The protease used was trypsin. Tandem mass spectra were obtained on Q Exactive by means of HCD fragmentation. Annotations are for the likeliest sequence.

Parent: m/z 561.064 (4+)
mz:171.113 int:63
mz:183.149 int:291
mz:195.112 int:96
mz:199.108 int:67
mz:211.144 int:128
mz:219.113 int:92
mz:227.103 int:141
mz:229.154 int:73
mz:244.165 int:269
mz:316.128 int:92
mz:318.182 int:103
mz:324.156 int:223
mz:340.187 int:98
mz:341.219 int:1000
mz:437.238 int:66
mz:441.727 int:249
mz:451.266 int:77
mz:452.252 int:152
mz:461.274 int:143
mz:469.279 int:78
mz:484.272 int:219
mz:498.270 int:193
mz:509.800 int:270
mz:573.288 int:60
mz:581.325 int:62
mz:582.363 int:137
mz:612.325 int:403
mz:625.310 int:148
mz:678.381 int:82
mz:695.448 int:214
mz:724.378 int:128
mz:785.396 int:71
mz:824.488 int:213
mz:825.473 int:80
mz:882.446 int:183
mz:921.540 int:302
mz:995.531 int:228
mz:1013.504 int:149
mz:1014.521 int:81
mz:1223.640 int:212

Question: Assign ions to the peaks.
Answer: 244.165: y2 | 341.219: y3 | 171.113: y3²⁺ | 469.279: y4 | 582.363: y5 | 695.448: y6 | 824.488: y7 | 921.540: y8 | 461.274: y8²⁺ | 509.800: y9²⁺ | 211.144: b2 | 625.310: b5 | 724.378: b6 | 882.446: b8 | 441.727: b8²⁺ | 995.531: b9 | 498.270: b9²⁺ | 1223.640: b11 | 612.325: b11²⁺ | 451.266: y4-H2O | 452.252: y4-NH3 | 183.149: a2 | 195.112: PP internal | 199.108: PE-CO internal | 227.103: PE internal | 324.156: PPE internal | 340.187: PEL internal | 437.238: PPEL internal | 581.325: PELIQ internal | 678.381: PPELIQ internal

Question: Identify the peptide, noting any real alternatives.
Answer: {"PIYNHVTGLLDPPELIQPPK": "99%"}

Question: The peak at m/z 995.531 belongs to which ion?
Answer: The ion b9 accounts for m/z 995.531: the first 9 residues (PIYNHVTGL), charge 1+.

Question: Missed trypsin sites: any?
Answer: There are none.

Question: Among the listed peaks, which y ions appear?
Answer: y2, y3, y4, y5, y6, y7, y8 and y9.